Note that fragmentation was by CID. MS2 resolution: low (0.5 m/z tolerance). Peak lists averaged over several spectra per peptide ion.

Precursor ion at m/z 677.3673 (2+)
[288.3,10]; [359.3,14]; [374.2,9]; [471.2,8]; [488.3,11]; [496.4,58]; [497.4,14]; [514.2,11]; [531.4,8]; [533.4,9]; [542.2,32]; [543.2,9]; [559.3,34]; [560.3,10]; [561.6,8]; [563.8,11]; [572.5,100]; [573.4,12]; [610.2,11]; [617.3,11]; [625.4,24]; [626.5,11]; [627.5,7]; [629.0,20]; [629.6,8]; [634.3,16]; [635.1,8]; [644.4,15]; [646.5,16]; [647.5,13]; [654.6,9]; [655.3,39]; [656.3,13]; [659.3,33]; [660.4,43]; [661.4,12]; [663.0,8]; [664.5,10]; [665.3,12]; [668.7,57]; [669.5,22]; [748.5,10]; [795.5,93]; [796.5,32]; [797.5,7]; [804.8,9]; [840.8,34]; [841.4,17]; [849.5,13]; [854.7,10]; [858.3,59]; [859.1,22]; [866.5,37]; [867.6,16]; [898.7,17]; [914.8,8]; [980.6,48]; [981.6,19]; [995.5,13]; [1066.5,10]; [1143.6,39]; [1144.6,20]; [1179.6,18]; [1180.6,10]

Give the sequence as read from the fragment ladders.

The uncharged mass of the precursor at m/z 677.3673 (2+) is 1352.720 Da.

y series, C-terminal residue first, counted from water plus a proton (19.018):
y2 288.3: +269.3 = a gap (could be L/I + R, in either order)
y3 359.3: +71.0 = A
y4 496.4: +137.1 = H
y5 625.4: +129.0 = E
y7 795.5: +170.1 = a gap (could be A + V, or G + L/I, in either order)
y8 866.5: +71.0 = A
y9 980.6: +114.1 = N
y10 1143.6: +163.0 = Y
Last y ion to MH+: 210.1 = a gap (could be L/I + P, in either order)

b-ion ladder, read starting at the N-terminus, from a single proton (1.007):
b? 374.2: +373.2 = a gap (residues unknown)
b? 488.3: +114.1 = N
b? 559.3: +71.0 = A
b? 858.3: +299.0 = a gap (could be L/I + W, in either order)
b? 995.5: +137.2 = H
b? 1066.5: +71.0 = A
b? 1179.6: +113.1 = L/I
From the end of the b ladder to the whole peptide (MH+, less water): 156.1 = R

The steps fix [gap 210.1]YNA[gap 170.1]EHALR, where a mass stands for residues that they leave open. Read L as L or I.

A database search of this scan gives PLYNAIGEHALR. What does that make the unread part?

210.1 Da is PL, whose residues add up to 210.137.
170.1 Da is IG, whose residues add up to 170.106.
Whole peptide: calculated 1352.720 Da, measured 1352.720.

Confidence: very high
Identified fragments:
572.5 y10^2
795.5 y7
858.3 b8
496.4 y4
668.7 precursor-H2O^2
980.6 y9
1143.6 y10
866.5 y8
559.3 b5
542.2 b5-NH3
796.5 y7 M+1
625.4 y5
1144.6 y10 M+1
629.0 y11^2
981.6 y9 M+1
1179.6 b11
841.4 b8-NH3
867.6 y8 M+1
644.4 a6
359.3 y3
497.4 y4 M+1
849.5 y8-NH3
995.5 b9
488.3 b4
626.5 y5 M+1
1066.5 b10
288.3 y2
1180.6 b11 M+1
560.3 b5 M+1
374.2 b3
543.2 b5-NH3 M+1
471.2 b4-NH3
531.4 a5